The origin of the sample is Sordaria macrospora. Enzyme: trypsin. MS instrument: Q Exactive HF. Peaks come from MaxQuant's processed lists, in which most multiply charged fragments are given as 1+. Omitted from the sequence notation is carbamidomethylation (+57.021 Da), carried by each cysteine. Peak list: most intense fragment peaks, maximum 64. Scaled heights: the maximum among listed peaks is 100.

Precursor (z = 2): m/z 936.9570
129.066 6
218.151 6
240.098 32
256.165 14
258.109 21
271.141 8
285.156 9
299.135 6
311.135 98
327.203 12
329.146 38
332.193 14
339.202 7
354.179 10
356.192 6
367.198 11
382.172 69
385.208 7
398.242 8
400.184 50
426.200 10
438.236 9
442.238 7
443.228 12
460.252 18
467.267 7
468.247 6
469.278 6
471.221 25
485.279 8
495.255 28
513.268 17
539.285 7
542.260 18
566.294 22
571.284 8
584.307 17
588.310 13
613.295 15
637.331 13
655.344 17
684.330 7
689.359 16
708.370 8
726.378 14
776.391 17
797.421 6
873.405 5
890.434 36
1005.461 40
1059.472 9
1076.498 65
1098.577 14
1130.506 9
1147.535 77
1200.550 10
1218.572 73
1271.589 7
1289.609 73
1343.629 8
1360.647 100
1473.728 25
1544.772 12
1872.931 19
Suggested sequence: EQAAIAAAAADNSTQQNAK - firm, 99%
Modifications: none | Elemental formula: C75H125N25O31 | Monoisotopic mass: 1871.8973 Da | Bond coverage: 16 of 18 | Measured neutral mass: 1871.899 Da | Stretches of unproven order: E1-Q2, A18-K19
Labelled peaks: y2 at 218.151, b2-18 at 240.098, int(AAI) at 256.165, b2 at 258.109, int(QAA) at 271.141, int(AAAA) at 285.156, b3-18 at 311.135, int(AAIA) at 327.203, b3 at 329.146, y3 at 332.193, b4-18 at 382.172, b4 at 400.184, y4-18 at 442.238, y4-17 at 443.228, y4 at 460.252, b5-18 at 495.255, b5 at 513.268, b6-18 at 566.294, y5-17 at 571.284, b6 at 584.307, y5 at 588.310, b7-18 at 637.331, b7 at 655.344, y6 at 689.359, b8-18 at 708.370, b8 at 726.378, y7 at 776.391, b9 at 797.421, y8-17 at 873.405, y8 at 890.434, y9 at 1005.461, y10-17 at 1059.472, y10 at 1076.498, y11-17 at 1130.506, y11 at 1147.535, y12 at 1218.572, y13-18 at 1271.589, y13 at 1289.609, y14-17 at 1343.629, y14 at 1360.647, y15 at 1473.728, y16 at 1544.772